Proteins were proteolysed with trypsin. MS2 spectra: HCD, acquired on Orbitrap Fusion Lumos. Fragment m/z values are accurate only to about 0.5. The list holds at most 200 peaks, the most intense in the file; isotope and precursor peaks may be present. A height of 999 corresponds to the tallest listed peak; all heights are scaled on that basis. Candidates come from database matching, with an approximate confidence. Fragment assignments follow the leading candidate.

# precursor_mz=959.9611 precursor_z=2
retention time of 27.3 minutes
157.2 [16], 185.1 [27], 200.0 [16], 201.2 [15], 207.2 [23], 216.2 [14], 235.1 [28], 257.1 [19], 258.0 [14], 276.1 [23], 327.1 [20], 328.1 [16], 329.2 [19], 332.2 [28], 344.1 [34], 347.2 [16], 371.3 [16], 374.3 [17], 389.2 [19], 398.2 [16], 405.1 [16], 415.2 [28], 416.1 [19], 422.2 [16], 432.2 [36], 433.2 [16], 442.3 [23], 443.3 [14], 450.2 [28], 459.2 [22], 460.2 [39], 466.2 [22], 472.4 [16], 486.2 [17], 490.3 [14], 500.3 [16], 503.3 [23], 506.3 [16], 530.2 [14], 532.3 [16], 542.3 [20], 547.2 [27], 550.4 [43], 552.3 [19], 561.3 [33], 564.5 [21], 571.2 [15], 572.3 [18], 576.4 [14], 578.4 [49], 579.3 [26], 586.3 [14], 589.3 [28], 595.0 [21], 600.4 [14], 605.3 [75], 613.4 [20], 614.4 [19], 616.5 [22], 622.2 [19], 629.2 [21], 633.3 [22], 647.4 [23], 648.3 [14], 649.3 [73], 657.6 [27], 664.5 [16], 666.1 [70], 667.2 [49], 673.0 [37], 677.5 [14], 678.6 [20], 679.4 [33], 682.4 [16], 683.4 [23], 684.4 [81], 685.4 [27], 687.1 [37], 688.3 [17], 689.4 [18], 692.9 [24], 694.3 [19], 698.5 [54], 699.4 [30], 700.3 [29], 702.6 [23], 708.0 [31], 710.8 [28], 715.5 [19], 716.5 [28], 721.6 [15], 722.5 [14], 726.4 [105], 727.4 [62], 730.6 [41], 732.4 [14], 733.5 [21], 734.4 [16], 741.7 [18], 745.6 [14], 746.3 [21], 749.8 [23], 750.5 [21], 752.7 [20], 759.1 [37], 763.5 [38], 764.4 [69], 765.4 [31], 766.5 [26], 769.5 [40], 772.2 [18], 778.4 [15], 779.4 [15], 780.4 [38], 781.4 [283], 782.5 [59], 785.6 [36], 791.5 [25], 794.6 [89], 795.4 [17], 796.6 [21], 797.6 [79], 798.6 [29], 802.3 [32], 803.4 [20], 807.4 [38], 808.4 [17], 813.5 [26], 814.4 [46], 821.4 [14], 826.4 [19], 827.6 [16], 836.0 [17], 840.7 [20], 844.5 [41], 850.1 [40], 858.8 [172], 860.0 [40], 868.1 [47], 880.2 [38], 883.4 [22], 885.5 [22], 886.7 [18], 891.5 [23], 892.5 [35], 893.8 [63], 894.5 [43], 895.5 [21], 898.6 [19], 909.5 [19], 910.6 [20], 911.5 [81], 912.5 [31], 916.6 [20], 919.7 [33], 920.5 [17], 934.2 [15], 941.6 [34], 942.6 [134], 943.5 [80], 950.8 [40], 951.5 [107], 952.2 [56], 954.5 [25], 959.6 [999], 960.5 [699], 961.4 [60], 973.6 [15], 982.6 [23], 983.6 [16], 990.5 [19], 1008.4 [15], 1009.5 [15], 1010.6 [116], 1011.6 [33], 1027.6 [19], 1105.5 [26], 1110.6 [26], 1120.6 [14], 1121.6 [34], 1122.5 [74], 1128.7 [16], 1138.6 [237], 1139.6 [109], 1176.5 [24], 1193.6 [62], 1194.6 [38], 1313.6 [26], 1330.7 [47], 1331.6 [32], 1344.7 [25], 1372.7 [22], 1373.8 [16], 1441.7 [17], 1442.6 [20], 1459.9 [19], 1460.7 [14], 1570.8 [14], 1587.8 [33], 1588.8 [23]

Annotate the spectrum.
y6	547.2
y7	684.4
y8	781.4
y9	909.5
y10	1008.4
y11	1122.5
y12	1193.6
y13	1330.7
y13(2+)	666.1
y17(2+)	868.1
b2	185.1
b4	389.2
b6	589.3
b7	726.4
b8	797.6
b9	911.5
b10	1010.6
b11	1138.6
b13	1372.7
y6-NH3	530.2
y8-NH3	764.4
y9-H2O	891.5
y10-H2O	990.5
y11-NH3	1105.5
y12-NH3	1176.5
y13-NH3	1313.6
b4-H2O	371.3
b5-H2O	442.3
b9-NH3	894.5
b11-H2O	1120.6
b11-NH3	1121.6
a2	157.2
a7	698.5
a8	769.5
a10	982.6
y16(2+) or b16(2+)	794.6
b17(2+) or y17-H2O(2+)	858.8
y7+i	685.4
b7+i	727.4
y8-NH3+i	765.4
y8+i	782.5
b8+i	798.6
b9-NH3+i	895.5
b9+i	912.5
b10+i	1011.6
b11+i	1139.6
y12+i	1194.6
y13+i	1331.6
b13+i	1373.8

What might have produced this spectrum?
1. ALFGAEHANVQPHSGAQAN (firm, 99%)

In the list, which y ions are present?
y6, y7, y8, y9, y10, y11, y12, y13 and y17.

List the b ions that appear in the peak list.
b2, b4, b6, b7, b8, b9, b10, b11 and b13.

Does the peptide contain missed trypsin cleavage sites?
Count: 0.